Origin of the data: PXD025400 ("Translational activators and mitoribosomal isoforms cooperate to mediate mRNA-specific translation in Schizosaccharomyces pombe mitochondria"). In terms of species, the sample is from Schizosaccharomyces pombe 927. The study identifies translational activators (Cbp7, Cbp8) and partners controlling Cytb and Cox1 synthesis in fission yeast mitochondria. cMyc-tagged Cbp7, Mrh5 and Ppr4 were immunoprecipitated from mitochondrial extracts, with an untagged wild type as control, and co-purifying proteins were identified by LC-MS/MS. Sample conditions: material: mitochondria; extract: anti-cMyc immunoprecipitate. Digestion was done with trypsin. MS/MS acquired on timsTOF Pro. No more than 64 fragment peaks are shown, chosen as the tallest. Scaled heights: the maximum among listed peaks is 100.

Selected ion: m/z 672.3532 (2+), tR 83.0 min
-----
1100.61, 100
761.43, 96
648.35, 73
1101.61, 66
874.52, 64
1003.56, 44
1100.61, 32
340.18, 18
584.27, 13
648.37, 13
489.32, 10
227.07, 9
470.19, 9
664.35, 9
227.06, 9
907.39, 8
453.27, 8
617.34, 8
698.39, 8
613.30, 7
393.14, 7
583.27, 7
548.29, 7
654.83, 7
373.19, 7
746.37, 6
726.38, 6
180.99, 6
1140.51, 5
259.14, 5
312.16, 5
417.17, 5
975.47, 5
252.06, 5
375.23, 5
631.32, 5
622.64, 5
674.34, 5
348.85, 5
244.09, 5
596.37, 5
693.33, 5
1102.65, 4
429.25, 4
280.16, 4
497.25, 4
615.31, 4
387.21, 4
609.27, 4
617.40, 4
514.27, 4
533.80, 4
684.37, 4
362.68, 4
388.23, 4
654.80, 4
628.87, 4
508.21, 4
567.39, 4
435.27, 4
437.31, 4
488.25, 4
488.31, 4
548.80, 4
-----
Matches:
1. DQPELLC[Carbamidomethyl]LVTR (99%)
PTMs: carbamidomethylation on C7 | Elemental formula: C57H98N16O19S | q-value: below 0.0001 | Source protein: Heat shock factor protein (hsf1, Q02953) | Residues: 143-153 | Protein's organism: Schizosaccharomyces pombe | Observed mass: 1342.692 Da | Order not shown by the fragments: D1-Q2, V9-R11
Ion assignments:
227.07	b2-NH3
244.09	b2
259.14	y2-NH3
340.18	internal PEL
373.19	internal C[Carbamidomethyl]LV
375.23	y3
429.25	y7-NH3++
453.27	internal PELL
470.19	b4
488.31	y4
583.27	b5
613.30	internal PELLC[Carbamidomethyl]
631.32	y5-NH3
648.35	y5
726.38	internal PELLC[Carbamidomethyl]L
761.43	y6
874.52	y7
1003.56	y8
1100.61	y9
1101.61	y9 isotope